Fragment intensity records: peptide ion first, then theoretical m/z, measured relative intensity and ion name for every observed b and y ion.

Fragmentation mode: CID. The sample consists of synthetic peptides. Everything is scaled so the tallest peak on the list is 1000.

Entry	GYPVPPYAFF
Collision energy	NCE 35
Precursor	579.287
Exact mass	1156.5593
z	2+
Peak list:
166.09   80 <y1>
221.09   10 <b2>
313.15   160 <y2>
318.14   150 <b3>
384.19   70 <y3>
417.21   640 <b4>
514.27   110 <b5>
547.26   50 <y4>
644.31   70 <y5>
741.36   1000 <y6>
774.38   100 <b7>
845.42   110 <b8>
937.48   40 <y8>
992.49   170 <b9>

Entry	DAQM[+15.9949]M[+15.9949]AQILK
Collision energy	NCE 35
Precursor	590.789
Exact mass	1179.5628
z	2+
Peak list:
187.07   30 <b2>
260.20   340 <y2>
315.13   70 <b3>
360.21   10 <y6^2>
373.28   430 <y3>
433.73   50 <y7^2>
462.17   200 <b4>
497.76   1000 <y8^2>
501.34   350 <y4>
533.28   310 <y9^2>
572.38   460 <y5>
609.20   110 <b5>
680.24   170 <b6>
719.41   330 <y6>
808.30   290 <b7>
866.45   550 <y7>
921.38   520 <b8>
994.51   40 <y8>
1034.46   690 <b9>

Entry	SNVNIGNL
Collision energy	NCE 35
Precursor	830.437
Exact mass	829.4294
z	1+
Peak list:
301.15   40 <b3>
303.17   20 <y3>
415.19   150 <b4>
416.25   140 <y4>
528.28   1000 <b5>
530.29   330 <y5>
585.30   200 <b6>
629.36   150 <y6>
699.34   370 <b7>
743.40   20 <y7>

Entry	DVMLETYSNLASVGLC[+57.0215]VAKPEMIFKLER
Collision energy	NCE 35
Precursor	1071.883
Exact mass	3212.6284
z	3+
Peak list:
346.14   70 <b3>
346.71   20 <y5^2>
459.23   60 <b4>
545.34   10 <y4>
581.82   90 <y9^2>
588.27   70 <b5>
645.87   30 <y10^2>
681.38   30 <y11^2>
689.32   60 <b6>
692.41   30 <y5>
730.92   30 <y12^2>
805.49   20 <y6>
810.93   50 <y13^2>
852.38   40 <b7>
867.48   40 <y14^2>
895.99   500 <y15^2>
936.53   60 <y7>
939.41   60 <b8>
945.52   170 <y16^2>
989.04   480 <y17^2>
1024.56   550 <y18^2>
1026.51   40 <b19^2>
1053.46   110 <b9>
1081.10   50 <y19^2>
1138.12   400 <y20^2>
1139.56   280 <b21^2>
1162.63   180 <y9>
1166.54   120 <b10>
1181.63   980 <y21^2>
1237.58   60 <b11>
1261.62   10 <b23^2>
1263.17   690 <y22^2>
1290.72   30 <y10>
1313.69   1000 <y23^2>
1324.61   20 <b12>
1335.15   10 <b24^2>
1361.76   60 <y11>
1378.21   840 <y24^2>
1423.68   20 <b13>
1434.75   280 <y25^2>
1460.83   10 <y12>
1480.70   20 <b14>
1500.27   10 <y26^2>
1520.27   40 <b27^2>

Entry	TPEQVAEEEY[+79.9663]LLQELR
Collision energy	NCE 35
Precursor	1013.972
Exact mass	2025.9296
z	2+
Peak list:
288.20   30 <y2>
328.15   30 <b3>
417.25   200 <y3>
456.21   150 <b4>
545.30   410 <y4>
555.28   230 <b5>
626.31   110 <b6>
658.39   350 <y5>
755.36   170 <b7>
771.47   280 <y6>
786.37   10 <y12^2>
850.40   70 <y13^2>
884.40   120 <b8>
914.92   50 <y14^2>
963.45   150 <y15^2>
1143.54   250 <y8>
1256.47   220 <b10>
1272.59   100 <y9>
1369.56   190 <b11>
1401.63   130 <y10>
1472.67   1000 <y11>
1482.64   120 <b12>
1571.74   230 <y12>
1610.70   100 <b13>
1699.79   10 <y13>
1739.74   40 <b14>
1828.84   10 <y14>
1852.83   40 <b15>

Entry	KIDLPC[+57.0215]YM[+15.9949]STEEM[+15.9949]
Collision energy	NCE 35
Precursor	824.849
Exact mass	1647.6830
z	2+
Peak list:
295.10   50 <y2>
357.21   30 <b3>
424.14   50 <y3>
470.30   450 <b4>
525.19   40 <y4>
567.35   20 <b5>
612.22   130 <y5>
613.28   30 <b10^2>
677.80   20 <b11^2>
727.38   110 <b6>
742.33   130 <b12^2>
759.25   140 <y6>
890.44   160 <b7>
922.32   100 <y7>
1037.48   260 <b8>
1082.35   40 <y8>
1124.51   60 <b9>
1179.40   1000 <y9>
1225.56   110 <b10>
1292.48   80 <y10>
1354.60   200 <b11>
1407.51   40 <y11>
1483.64   150 <b12>